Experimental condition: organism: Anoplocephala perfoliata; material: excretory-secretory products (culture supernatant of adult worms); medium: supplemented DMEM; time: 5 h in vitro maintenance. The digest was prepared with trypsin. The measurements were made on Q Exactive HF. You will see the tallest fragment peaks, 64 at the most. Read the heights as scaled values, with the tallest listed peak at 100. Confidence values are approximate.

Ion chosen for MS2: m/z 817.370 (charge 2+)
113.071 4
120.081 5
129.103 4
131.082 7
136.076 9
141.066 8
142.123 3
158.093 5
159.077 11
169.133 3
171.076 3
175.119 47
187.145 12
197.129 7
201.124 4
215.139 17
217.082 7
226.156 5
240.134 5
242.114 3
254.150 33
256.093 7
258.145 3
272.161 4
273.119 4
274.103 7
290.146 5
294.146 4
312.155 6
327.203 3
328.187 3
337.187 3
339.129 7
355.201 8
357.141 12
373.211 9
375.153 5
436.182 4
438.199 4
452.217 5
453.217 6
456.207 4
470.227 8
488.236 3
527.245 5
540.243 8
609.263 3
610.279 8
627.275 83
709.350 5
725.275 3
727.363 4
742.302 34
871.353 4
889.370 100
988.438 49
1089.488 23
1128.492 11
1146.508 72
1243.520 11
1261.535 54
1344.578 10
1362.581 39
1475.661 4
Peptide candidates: {"GTLTDGTVFDSSYDR": "99%"}
Monoisotopic mass: 1632.7267 Da
Share of listed intensity explained: 88%
Backbone bonds with an ion: 12 of 14
Observed mass: 1632.725 Da
Residues the ladder does not order: G1-T2, S12-Y13
Ions assigned: 175.119 y1 +R; 290.146 y2 +D; 540.243 y4 +SY; 627.275 y5 +S; 742.302 y6 +D; 889.370 y7 +F; 988.438 y8 +V; 1089.488 y9 +T; 1146.508 y10 +G; 1261.535 y11 +D; 1362.581 y12 +T; 1475.661 y13 +L; 159.077 b2 +GT; 272.161 b3 +L; 373.211 b4 +T; 488.236 b5 +D; 158.093 y1-NH3; 273.119 y2-NH3; 436.182 y3-NH3; 609.263 y5-H2O; 725.275 y6-NH3; 871.353 y7-H2O; 1128.492 y10-H2O; 1243.520 y11-H2O; 141.066 b2-H2O; 254.150 b3-H2O; 355.201 b4-H2O; 470.227 b5-H2O; 527.245 b6-H2O; 727.363 b8-H2O; 131.082 a2; 187.145 int(TL-CO); 197.129 int(TL-H2O); 201.124 int(TV); 215.139 int(TL); 217.082 int(TD); 240.134 int(GTV-H2O); 256.093 int(TDG-H2O); 258.145 int(GTV); 274.103 int(TDG); 375.153 int(TDGT); 120.081 immonium F; 136.076 immonium Y